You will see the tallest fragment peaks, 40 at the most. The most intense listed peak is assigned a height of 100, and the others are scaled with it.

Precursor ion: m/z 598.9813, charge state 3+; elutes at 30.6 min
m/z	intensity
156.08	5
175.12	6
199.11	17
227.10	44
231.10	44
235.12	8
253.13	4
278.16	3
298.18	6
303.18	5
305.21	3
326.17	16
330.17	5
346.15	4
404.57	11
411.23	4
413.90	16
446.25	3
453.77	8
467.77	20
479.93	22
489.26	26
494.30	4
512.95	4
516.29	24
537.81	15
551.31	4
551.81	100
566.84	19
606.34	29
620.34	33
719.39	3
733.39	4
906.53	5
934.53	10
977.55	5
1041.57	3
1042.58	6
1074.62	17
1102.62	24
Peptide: [TMTpro]-RGESSLPAHPEVPD
Certainty: secure, 99%
Modifications: a TMTpro tag on the N-terminus
Formula: C71[13C]7H124N20[15N]2O26
Share of listed intensity explained: 65%
Cleavages seen: 7 of 13
Organism: Rattus norvegicus
Residues the ladder does not order: R1-S5, P10-E11, P13-D14
Fragment annotation: 551.81: b8^2, 231.10: y2, 227.10: int. PE, 620.34: b9^2, 1102.62: b8, 516.29: b7^2, 467.77: b6^2, 199.11: int. PE-28, 1074.62: a8, 326.17: int. PEV, 934.53: b6, 235.12: int. HP, 298.18: int. SLP, 906.53: a6, 330.17: y3, 733.39: b11^2, 411.23: b5^2, 305.21: tag ion

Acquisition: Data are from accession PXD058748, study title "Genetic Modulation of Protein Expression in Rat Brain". Biological source: Rattus norvegicus. Conditions of this sample: material: whole brain. The proteins were cleaved with trypsin. Instrument = Orbitrap Fusion; fragmentation = HCD.